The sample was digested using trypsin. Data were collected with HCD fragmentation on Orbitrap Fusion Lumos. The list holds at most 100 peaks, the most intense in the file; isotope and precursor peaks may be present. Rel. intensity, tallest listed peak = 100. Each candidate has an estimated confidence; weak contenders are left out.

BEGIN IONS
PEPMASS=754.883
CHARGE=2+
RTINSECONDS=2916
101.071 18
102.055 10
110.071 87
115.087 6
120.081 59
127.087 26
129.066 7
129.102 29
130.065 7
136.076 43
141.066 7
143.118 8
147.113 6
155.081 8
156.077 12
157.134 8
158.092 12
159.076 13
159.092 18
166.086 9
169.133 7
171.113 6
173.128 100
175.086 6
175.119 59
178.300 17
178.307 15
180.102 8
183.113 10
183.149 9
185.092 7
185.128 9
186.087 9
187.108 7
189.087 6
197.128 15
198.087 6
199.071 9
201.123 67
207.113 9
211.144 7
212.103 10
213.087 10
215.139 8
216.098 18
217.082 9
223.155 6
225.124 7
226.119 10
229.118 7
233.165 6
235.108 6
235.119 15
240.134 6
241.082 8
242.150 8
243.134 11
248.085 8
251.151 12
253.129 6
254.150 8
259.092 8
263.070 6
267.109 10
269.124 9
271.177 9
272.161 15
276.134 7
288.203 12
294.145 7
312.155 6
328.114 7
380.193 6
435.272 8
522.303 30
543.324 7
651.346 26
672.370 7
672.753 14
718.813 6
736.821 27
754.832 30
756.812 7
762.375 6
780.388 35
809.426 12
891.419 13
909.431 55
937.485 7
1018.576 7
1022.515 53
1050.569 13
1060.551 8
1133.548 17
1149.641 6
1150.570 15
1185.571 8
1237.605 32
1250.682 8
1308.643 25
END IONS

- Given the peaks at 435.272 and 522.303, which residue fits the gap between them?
  The peaks are 87.031 apart, matching serine (S) with residue mass 87.032.

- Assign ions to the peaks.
  101.07 immonium Q | 102.06 immonium E | 120.08 immonium F | 141.07 int AS-H2O | 157.13 int LA-CO | 158.09 y1-NH3 | 159.08 int AS | 173.13 a2 | 175.12 y1 | 183.11 b2-H2O | 185.13 int LA | 189.09 int ES-CO | 198.09 int SQ-H2O | 199.07 int ES-H2O | 201.12 b2 | 207.11 int SF-CO | 215.14 int LE-CO | 216.10 int SQ | 217.08 int ES | 225.12 int LE-H2O | 235.11 int SF | 241.08 int EE-H2O | 242.15 int QL | 243.13 int LE | 254.15 b3-H2O | 259.09 int EE | 271.18 y2-NH3 | 272.16 b3 | 288.20 y2 | 435.27 y3 | 522.30 y4 | 651.35 y5 | 762.38 y6-H2O | 780.39 y6 | 891.42 y7-H2O | 909.43 y7 | 1022.52 y8 | 1133.55 y9-NH3 | 1150.57 y9 | 1237.61 y10 | 1308.64 y11

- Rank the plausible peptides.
  - SLASQLEEESFLR, 99%

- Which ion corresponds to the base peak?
  The signal at m/z 173.128 is annotated a2: the first 2 residues (SL), charge 1+, minus CO.

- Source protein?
  VWFD domain-containing protein (O3P69_005901, A0AAW0U7J7), residues 2184 to 2196.

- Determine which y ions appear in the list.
  y1, y2, y3, y4, y5, y6, y7, y8, y9, y10 and y11.